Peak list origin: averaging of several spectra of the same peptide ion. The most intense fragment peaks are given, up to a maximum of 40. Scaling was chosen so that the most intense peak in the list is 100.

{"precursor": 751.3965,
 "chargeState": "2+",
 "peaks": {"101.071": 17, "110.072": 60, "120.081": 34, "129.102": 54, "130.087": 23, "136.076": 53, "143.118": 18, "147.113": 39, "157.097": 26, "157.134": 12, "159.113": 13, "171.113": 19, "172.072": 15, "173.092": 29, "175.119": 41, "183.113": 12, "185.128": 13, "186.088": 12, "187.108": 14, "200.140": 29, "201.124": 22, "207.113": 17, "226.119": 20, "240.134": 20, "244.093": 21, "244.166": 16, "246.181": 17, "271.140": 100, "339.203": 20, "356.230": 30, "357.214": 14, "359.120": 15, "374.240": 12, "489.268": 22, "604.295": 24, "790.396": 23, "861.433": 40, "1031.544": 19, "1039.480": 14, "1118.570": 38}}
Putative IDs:
1. VGNISGIASVDDQVK (99%)
PTMs: none; Formula: C63H108N18O24; Intensity explained: 65%; Bonds covered: 11 of 14; Protein: Potassium binding protein Kbp (kbp, P0ADE6); Residues: 74-88; Protein's organism: Escherichia coli; Residues the ladder does not order: V1-G2, G6-I7, S9-V10
Marked peaks: 101.071 is imm. Q | 129.102 is a_2 | 130.087 is y_1-17 | 143.118 is int. GI-28 | 147.113 is y_1 | 157.097 is b_2 | 157.134 is int. IA-28 | 159.113 is int. SV-28 | 171.113 is int. GI | 172.072 is int. GN | 183.113 is int. IS-18 | 185.128 is int. IA | 187.108 is int. SV | 201.124 is int. IS | 244.093 is int. DQ | 246.181 is y_2 | 271.140 is b_3 | 356.230 is y_3-18 | 357.214 is y_3-17 | 359.120 is int. DDQ | 374.240 is y_3 | 489.268 is y_4 | 604.295 is y_5 | 790.396 is y_7 | 861.433 is y_8 | 1031.544 is y_10 | 1118.570 is y_11

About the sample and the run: Sampled organism(s): Escherichia coli. MS/MS fragmentation: HCD.